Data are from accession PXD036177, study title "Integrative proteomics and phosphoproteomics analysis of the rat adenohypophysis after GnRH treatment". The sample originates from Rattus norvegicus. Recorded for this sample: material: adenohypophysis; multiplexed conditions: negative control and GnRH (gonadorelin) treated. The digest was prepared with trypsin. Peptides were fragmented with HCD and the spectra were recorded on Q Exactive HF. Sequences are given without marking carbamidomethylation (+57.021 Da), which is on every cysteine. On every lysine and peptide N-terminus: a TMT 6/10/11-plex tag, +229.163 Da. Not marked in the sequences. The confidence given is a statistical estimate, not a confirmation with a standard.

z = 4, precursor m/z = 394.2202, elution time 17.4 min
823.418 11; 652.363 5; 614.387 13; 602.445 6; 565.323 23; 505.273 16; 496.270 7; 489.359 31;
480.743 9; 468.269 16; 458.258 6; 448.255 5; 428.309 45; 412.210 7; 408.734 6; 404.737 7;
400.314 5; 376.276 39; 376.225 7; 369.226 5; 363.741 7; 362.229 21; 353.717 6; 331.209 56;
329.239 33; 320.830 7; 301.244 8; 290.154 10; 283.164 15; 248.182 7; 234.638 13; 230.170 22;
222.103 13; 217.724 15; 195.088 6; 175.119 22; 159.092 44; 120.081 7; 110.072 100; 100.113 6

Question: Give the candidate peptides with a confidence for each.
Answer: VVWHGSNPHGVR
ID confidence: 0.99

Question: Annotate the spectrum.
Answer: 175.119 = y1, 331.209 = y3, 468.269 = y4, 234.638 = y4^2, 565.323 = y5, 283.164 = y5^2, 823.418 = y8, 412.210 = y8^2, 480.743 = y9^2, 320.830 = y9^3, 329.239 = b1, 428.309 = b2, 614.387 = b3, 376.225 = b4^2, 404.737 = b5^2, 448.255 = b6^2, 505.273 = b7^2, 496.270 = b7-H2O^2, 301.244 = a1, 400.314 = a2, 195.088 = int HG, 110.072 = imm. H, 159.092 = imm. W, 230.170 = intact tag

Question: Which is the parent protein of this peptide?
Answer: Collagen alpha-1(XV) chain (Col15a1, A6IJD5), residues 1321 to 1332.

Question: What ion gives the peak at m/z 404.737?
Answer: The m/z 404.737 peak is b5^2, meaning the first 5 residues (VVWHG), charge 2+.